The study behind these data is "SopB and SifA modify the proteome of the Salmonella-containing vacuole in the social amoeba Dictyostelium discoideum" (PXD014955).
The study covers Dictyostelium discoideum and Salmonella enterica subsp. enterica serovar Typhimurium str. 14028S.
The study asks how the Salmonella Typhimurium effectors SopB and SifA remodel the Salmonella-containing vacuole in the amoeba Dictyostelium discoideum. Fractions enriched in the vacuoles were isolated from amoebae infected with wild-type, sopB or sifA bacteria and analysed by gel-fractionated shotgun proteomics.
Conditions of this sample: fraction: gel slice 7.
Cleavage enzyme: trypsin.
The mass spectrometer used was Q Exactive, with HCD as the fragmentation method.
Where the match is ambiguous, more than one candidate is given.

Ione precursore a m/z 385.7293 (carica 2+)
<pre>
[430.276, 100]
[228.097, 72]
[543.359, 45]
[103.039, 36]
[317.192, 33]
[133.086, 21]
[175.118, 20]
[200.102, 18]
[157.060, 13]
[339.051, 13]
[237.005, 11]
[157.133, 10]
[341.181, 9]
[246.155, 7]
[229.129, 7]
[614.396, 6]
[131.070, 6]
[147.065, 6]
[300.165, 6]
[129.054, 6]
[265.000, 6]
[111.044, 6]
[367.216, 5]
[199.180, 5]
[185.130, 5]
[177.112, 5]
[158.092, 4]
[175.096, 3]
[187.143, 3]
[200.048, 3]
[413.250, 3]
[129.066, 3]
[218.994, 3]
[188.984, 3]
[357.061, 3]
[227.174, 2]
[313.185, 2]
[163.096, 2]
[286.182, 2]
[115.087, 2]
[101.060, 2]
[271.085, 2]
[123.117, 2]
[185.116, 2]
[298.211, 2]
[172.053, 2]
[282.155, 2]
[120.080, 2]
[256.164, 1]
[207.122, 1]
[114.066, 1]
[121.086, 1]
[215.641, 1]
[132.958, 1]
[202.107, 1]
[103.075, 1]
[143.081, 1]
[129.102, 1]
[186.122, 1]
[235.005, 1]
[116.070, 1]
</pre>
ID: [Formyl]-GAAIIAAR (probable, 90%)
Error: -0.8 ppm; Cleavages seen: 6 of 7; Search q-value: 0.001; Taxon: Dictyostelium discoideum; Measured neutral mass: 769.444 Da; Residues whose order the peaks leave open: G1-A2
Peak assignments:
115.087	internal-AA-28
129.066	a2
143.081	internal-AA
157.060	b2
157.133	internal-AI-28
158.092	y1-17
175.118	y1
185.130	internal-AI
199.180	internal-II-28
200.102	a3
215.641	y4^2
227.174	internal-II
228.097	b3
229.129	y2-17
246.155	y2
256.164	internal-AAI
298.211	internal-AII
300.165	y3-17
313.185	a4
317.192	y3
341.181	b4
413.250	y4-17
430.276	y4
543.359	y5
614.396	y6